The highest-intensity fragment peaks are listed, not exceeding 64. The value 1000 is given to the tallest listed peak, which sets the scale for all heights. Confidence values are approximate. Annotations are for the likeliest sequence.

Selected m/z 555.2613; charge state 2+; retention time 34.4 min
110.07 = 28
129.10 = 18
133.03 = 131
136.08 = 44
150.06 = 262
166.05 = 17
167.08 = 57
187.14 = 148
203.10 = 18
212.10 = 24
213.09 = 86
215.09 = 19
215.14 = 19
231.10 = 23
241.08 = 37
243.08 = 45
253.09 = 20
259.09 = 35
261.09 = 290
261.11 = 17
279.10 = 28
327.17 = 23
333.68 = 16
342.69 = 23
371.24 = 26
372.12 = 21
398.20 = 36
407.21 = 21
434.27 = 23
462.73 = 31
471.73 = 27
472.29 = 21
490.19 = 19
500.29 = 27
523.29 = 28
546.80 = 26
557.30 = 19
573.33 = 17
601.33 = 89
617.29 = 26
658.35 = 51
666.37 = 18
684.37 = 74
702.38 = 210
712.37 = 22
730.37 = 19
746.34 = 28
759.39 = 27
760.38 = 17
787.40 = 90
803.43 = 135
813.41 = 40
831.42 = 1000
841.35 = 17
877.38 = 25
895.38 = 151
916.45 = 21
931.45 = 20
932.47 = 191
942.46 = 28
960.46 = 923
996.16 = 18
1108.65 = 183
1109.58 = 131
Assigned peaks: 150.06 [y1]; 187.14 [a2]; 203.10 [int TT]; 213.09 [int ET-18]; 215.14 [b2]; 231.10 [int ET]; 241.08 [int EE-18]; 259.09 [int EE]; 261.09 [y2-18]; 279.10 [y2]; 342.69 [b6-18^2]; 371.24 [b3]; 407.21 [b7-18^2]; 471.73 [b8-18^2]; 472.29 [a4]; 500.29 [b4]; 573.33 [a5]; 601.33 [b5]; 684.37 [b6-18]; 702.38 [b6]; 803.43 [a7]; 813.41 [b7-18]; 831.42 [b7]; 877.38 [y7-18]; 895.38 [y7]; 932.47 [a8]; 942.46 [b8-18]; 960.46 [b8]
Peptide candidates:
1. TIRETTEEM (99%)
Formula: C44H76N12O19S; Calculated mass: 1108.5070 Da; Mass error: +0.9 ppm; Backbone bonds with an ion: 7 of 8; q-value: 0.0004; Protein match: Protein DEPP1 (DEPP1, Q9NTK1); Protein's organism: Homo sapiens; Observed mass: 1108.508 Da; Residues the ladder does not order: T1-I2

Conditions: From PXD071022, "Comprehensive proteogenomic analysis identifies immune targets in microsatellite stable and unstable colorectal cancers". Sample source (organism): Homo sapiens. Recorded for this sample: material: primary tumor tissue (colon); clinical group: colorectal adenocarcinoma; extract: HLA class I peptides (W6/32 immunoprecipitation). No enzymatic digestion preceded the measurement of these peptides. Analysis was carried out on Orbitrap Ascend.